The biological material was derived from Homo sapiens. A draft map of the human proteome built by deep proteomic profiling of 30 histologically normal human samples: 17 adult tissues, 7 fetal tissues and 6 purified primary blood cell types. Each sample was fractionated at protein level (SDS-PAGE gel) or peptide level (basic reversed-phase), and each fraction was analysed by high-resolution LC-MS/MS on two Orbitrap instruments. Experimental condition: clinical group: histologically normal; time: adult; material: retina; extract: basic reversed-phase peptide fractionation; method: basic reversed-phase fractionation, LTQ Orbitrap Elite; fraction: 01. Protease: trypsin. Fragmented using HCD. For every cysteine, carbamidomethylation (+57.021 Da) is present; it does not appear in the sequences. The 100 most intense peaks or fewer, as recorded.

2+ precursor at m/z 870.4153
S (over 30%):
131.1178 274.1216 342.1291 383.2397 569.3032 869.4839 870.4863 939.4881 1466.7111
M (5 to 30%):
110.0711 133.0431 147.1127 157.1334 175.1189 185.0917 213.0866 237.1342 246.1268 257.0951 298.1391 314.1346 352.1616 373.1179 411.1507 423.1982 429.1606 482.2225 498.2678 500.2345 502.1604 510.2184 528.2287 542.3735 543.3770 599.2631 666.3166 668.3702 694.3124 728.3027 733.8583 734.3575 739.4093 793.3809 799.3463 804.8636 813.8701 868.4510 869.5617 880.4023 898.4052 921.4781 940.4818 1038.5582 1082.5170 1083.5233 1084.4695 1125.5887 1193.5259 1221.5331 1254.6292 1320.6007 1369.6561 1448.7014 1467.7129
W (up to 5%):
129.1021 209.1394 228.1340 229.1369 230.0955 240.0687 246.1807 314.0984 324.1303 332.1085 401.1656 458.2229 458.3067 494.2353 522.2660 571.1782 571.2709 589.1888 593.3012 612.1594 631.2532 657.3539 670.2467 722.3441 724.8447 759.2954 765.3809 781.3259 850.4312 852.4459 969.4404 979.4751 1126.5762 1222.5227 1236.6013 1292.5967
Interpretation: ICPDESVAEAVAN[+0.9840]HVK (confidence 99%)
Mods: deamidation on N13
Molecular formula: C73H118N20O27S
Monoisotopic mass: 1738.8196 Da
Intensity explained: 58%
Source protein: Interphotoreceptor matrix proteoglycan 2 (IMPG2, Q9BZV3)
Location: 91-106
Order not fixed by the main ion series: none
Ion assignments:
| m/z | ion |
|---|---|
| 110.07 | immonium H |
| 129.10 | y1-H2O |
| 133.04 | immonium C(cam) |
| 147.11 | y1 |
| 185.09 | internal PD-CO |
| 209.14 | internal HV-CO |
| 213.09 | internal PD |
| 237.13 | internal HV |
| 246.13 | a2 |
| 246.18 | y2 |
| 274.12 | b2 |
| 314.10 | internal DES-H2O |
| 324.13 | internal AN[+0.9840]H |
| 332.11 | internal DES |
| 342.13 | internal PDE |
| 352.16 | internal N[+0.9840]HV |
| 373.12 | internal CPD |
| 383.24 | y3 |
| 423.20 | internal VAN[+0.9840]H |
| 429.16 | internal PDES |
| 498.27 | y4 |
| 502.16 | internal CPDE |
| 528.23 | internal PDESV |
| 569.30 | y5 |
| 599.26 | internal PDESVA |
| 668.37 | y6 |
| 733.86 | y14++ |
| 734.36 | y14++ iso1 |
| 739.41 | y7 |
| 804.86 | y15-H2O++ |
| 813.87 | y15++ |
| 868.45 | y8 |
| 921.48 | y9-H2O |
| 939.49 | y9 |
| 1038.56 | y10 |
| 1125.59 | y11 |
| 1254.63 | y12 |
| 1369.66 | y13 |
| 1448.70 | y14-H2O |
| 1466.71 | y14 |
| 1467.71 | y14 iso1 |